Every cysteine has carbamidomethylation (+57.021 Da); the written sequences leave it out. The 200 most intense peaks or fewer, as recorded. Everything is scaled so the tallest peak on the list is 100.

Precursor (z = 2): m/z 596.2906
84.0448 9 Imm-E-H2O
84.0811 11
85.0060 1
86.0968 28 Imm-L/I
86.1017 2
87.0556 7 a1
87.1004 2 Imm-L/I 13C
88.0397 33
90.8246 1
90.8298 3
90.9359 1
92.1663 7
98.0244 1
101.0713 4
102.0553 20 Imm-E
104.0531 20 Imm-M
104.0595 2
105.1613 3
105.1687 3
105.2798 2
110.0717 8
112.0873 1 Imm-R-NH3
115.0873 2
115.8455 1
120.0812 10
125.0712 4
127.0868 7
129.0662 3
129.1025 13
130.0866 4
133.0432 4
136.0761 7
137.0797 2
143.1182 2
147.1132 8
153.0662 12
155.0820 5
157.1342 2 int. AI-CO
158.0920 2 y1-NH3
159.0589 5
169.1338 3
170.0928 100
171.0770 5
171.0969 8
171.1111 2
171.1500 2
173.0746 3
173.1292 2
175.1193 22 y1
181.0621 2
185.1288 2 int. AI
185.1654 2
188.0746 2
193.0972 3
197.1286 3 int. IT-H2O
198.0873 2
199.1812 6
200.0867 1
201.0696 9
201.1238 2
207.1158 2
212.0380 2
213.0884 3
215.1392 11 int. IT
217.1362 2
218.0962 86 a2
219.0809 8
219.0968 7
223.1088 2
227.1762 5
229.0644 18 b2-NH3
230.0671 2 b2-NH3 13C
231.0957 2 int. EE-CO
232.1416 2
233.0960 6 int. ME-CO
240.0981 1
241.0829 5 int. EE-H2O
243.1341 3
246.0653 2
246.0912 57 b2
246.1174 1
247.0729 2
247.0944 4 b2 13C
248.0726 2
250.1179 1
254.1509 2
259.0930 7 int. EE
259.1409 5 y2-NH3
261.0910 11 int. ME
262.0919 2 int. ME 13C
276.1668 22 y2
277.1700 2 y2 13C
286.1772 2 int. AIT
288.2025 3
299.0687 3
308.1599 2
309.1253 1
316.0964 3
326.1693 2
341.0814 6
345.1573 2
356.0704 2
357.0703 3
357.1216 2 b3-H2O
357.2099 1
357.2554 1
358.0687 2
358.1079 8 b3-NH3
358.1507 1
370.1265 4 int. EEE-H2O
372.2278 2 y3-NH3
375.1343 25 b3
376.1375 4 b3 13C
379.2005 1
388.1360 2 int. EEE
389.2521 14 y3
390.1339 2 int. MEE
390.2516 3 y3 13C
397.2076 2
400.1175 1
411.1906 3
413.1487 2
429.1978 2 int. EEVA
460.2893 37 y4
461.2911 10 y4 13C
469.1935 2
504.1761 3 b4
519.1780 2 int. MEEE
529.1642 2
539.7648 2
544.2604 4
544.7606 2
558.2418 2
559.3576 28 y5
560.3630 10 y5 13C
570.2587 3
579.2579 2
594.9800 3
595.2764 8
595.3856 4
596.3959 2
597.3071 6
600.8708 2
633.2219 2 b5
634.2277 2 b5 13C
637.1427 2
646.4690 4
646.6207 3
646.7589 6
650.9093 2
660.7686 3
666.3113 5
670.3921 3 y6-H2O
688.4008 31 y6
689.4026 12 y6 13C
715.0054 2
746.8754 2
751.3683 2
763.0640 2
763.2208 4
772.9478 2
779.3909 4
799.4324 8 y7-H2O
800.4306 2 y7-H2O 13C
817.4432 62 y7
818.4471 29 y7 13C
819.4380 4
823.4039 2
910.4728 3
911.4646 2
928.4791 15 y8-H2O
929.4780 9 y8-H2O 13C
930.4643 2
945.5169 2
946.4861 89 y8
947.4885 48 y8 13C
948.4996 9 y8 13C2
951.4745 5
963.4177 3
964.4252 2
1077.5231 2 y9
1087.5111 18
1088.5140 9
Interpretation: NMEEEVAITR
Estimated probability: 99%
Modifications: none
Elemental formula: C48H82N14O19S
Calculated mass: 1190.5601 Da
Backbone bonds with an ion: 9 of 9
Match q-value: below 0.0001
From protein: 2-oxoglutarate dehydrogenase complex component E1 (Ogdh, Q60597)
Position in protein: 920-929
Protein's organism: Mus musculus
Neutral mass: 1190.567 Da

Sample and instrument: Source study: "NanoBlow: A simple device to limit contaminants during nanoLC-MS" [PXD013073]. Organism: Mus musculus. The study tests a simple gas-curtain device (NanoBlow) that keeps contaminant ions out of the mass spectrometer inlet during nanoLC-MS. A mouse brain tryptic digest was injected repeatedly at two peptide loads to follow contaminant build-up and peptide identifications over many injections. Peptides were generated by digestion with trypsin. Precursors were fragmented using HCD; instrument: Q Exactive.